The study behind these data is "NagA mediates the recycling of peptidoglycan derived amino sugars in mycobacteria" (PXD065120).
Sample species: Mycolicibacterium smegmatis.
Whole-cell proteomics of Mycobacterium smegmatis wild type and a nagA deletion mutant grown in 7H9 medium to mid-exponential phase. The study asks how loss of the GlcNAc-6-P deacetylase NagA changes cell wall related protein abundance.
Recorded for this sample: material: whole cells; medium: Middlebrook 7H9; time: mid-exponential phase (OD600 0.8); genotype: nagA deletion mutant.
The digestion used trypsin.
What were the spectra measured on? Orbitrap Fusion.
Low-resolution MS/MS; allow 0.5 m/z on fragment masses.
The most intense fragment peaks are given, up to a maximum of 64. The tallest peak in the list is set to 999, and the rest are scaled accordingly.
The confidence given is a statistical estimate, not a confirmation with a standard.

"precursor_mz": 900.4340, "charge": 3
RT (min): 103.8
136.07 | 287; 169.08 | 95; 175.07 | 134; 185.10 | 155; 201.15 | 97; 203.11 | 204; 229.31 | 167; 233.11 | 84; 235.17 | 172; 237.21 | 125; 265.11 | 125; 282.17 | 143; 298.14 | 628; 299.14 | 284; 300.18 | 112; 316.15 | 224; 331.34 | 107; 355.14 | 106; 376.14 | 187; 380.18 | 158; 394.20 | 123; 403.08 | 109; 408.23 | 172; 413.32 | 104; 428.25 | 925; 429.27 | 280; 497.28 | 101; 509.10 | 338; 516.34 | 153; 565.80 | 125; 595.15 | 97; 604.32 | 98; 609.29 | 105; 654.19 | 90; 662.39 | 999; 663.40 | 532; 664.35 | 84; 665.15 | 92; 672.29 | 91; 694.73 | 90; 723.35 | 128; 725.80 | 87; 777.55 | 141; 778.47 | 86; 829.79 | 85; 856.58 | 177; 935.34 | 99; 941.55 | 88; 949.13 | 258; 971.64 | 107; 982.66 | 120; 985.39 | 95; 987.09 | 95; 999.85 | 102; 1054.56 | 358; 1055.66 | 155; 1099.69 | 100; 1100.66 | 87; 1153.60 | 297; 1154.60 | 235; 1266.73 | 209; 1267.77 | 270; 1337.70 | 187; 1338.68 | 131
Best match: DSIFDYTYEDIAIVNYDPHPAIK
ID confidence: 99%
Chemical formula: C125H179N27O40
Matched intensity: 55%
Bonds covered: 12 of 22
Protein: Thymidylate synthase (thyA, A0QVR9)
Residues: 239-261
Observed mass: 2698.280 Da
Residues the ladder does not order: D1-S2, F4-Y8, E9-D10, N15-Y16, P18-H19, A21-K23
Explained peaks:
  331.34 y3
  428.25 y4
  662.39 y6
  777.55 y7
  1054.56 y9
  1153.60 y10
  1266.73 y11
  1337.70 y12
  725.80 y13++
  565.80 y15+++
  203.11 b2
  316.15 b3
  185.10 b2-H2O
  298.14 b3-H2O
  723.35 b6-H2O
  175.07 a2
  136.07 imm(Y)
  429.27 y4 iso1
  663.40 y6 iso1
  778.47 y7 iso1
  1055.66 y9 iso1
  1154.60 y10 iso1
  1338.68 y12 iso1